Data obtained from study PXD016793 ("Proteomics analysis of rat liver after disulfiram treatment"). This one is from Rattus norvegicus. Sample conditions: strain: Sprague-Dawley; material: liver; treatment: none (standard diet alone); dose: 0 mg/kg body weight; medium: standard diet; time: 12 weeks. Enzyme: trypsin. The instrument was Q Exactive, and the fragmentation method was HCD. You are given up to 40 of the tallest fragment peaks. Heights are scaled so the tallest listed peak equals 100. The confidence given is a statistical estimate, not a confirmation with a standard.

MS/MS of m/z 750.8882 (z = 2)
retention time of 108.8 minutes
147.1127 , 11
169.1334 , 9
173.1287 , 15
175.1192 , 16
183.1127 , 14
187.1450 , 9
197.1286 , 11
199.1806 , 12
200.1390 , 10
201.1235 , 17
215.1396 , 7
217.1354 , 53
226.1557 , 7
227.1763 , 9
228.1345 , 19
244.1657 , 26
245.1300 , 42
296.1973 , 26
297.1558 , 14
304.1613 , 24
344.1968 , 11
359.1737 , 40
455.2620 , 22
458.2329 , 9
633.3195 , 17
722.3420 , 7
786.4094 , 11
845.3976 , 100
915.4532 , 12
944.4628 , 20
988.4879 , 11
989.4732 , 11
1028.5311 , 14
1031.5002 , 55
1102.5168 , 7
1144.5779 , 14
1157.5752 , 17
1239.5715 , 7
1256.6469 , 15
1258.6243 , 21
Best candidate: PFVELETNLPAS[Formyl]R
How sure: 85%
Not ruled out: something else (15%)
Error: -0.1 ppm
Intensity explained: 26%
Explained peaks: 175.1192 y1; 217.1354 a2; 245.1300 b2; 344.1968 b3; 458.2329 y4; 786.4094 y7; 915.4532 y8; 1028.5311 y9; 1157.5752 y10; 1256.6469 y11